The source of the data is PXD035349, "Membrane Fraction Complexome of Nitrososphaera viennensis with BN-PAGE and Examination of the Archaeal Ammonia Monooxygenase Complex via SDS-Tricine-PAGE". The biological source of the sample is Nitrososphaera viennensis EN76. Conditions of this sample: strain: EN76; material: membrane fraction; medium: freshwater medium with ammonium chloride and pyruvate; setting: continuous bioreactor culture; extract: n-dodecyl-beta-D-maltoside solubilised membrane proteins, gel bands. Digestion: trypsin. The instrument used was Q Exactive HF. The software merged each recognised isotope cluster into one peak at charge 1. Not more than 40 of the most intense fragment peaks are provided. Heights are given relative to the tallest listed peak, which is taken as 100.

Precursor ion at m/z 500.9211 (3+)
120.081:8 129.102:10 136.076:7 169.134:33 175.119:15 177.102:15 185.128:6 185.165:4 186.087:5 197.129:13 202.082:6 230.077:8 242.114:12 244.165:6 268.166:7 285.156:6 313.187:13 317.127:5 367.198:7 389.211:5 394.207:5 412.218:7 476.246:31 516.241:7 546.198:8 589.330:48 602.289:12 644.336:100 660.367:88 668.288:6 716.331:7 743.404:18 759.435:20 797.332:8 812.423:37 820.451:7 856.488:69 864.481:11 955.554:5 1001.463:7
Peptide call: NDMNAVLVPERDK
P(correct): 90%
Could also be: none close
Formula: C62H105N19O22S
Calculated monoisotopic mass: 1499.7402 Da
Mass error: +0.8 ppm
Intensity explained: 34%
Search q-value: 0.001
Taxon: Nitrososphaera viennensis
Measured neutral mass: 1499.741 Da
Specificity: one end was not made by the enzyme
Assigned peaks: 644.336 -> y5, 743.404 -> y6 +V, 856.488 -> y7 +L, 955.554 -> y8 +V, 230.077 -> b2 +ND, 546.198 -> b5 +MNA, 129.102 -> y1-H2O, 202.082 -> a2, 285.156 -> internal NAV, 317.127 -> internal MNA